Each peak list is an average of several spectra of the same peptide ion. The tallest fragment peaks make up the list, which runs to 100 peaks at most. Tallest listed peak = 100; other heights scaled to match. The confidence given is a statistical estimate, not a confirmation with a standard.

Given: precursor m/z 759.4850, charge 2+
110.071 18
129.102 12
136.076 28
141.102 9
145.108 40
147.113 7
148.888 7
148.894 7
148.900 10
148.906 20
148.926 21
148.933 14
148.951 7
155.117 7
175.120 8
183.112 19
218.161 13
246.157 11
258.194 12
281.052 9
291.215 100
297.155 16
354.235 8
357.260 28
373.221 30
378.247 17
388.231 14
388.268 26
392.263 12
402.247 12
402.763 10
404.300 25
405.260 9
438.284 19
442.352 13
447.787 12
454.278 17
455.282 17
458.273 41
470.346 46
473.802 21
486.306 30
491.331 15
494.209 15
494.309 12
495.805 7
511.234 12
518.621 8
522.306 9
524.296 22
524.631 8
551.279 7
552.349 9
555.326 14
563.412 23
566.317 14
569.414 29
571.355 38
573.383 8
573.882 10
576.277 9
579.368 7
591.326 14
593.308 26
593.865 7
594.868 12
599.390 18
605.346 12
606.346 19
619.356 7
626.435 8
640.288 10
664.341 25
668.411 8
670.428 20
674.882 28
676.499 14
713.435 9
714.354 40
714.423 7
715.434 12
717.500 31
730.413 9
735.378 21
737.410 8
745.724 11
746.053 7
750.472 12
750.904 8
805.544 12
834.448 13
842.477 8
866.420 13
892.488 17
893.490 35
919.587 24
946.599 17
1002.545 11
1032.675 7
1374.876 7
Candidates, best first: {"[+144.1021]-IDLINEIK[+144.1021]K[+144.1021]": "99%"}
Chemical formula: C61[13C]9H124N15[15N]3O18
Theoretical neutral mass: 1516.9554 Da
Matched intensity: 22%
Peak annotations:
m/z 291.215: y1
m/z 145.108: cleaved tag
m/z 373.221: b2
m/z 486.306: b3
m/z 919.587: y5
m/z 563.412: y2
m/z 599.390: b4
m/z 676.499: y3
m/z 750.472: parent-H2O²⁺
m/z 805.544: y4
m/z 258.194: b1
m/z 573.882: y7²⁺ iso1
m/z 713.435: b5
m/z 842.477: b6
m/z 573.383: y7²⁺
m/z 1032.675: y6

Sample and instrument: The sample originates from Plasmodium falciparum. Fragmentation used: HCD.